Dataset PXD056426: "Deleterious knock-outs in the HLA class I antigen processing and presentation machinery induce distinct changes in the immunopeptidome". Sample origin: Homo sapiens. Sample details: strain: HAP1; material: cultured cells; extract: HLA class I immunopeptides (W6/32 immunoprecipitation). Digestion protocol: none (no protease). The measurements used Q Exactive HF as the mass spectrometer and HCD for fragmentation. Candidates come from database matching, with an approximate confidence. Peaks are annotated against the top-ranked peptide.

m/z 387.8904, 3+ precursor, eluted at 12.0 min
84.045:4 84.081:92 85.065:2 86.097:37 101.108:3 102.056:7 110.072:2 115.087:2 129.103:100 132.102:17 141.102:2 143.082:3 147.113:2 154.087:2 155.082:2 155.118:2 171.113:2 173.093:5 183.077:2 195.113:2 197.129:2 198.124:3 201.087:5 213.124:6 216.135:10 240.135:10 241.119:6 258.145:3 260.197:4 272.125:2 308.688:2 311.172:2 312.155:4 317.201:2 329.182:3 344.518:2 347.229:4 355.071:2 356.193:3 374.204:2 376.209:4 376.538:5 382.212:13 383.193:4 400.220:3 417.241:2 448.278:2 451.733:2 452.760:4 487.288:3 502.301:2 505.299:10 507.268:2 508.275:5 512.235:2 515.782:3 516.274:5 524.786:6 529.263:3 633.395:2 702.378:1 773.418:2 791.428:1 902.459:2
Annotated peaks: {"y1": 132.10, "y2": 260.20, "y3": 347.23, "y4": 448.28, "y5": 505.30, "y6": 633.40, "y6^2": 317.20, "y8^2": 417.24, "y9^2": 452.76, "b2": 258.15, "b3": 329.18, "b4": 400.22, "b5": 529.26, "b9": 902.46, "b9^2": 451.73, "b10^2": 515.78, "y5-H2O": 487.29, "y6-NH3^2": 308.69, "y10-H2O^2": 508.28, "b2-H2O": 240.14, "b2-NH3": 241.12, "b3-H2O": 311.17, "b3-NH3": 312.16, "b4-NH3": 383.19, "b5-NH3": 512.24, "b10-NH3^2": 507.27, "a1": 101.11, "prec-NH3^3": 382.21, "internal EAA": 272.13, "internal KGTS": 374.20, "Imm-E-H2O": 84.05, "Imm-K-NH3": 84.08, "Imm-L/I": 86.10, "Imm-E": 102.06}
What it could be:
* KEAAEKGTSKL [firm]
Formula: C49H88N14O18
Theoretical neutral mass: 1160.6401 Da
Share of listed intensity explained: 59%
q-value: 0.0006
Protein: Cdc42 effector protein 4 (CDC42EP4, Q9H3Q1)
Residues: 125-135
Observed mass: 1160.649 Da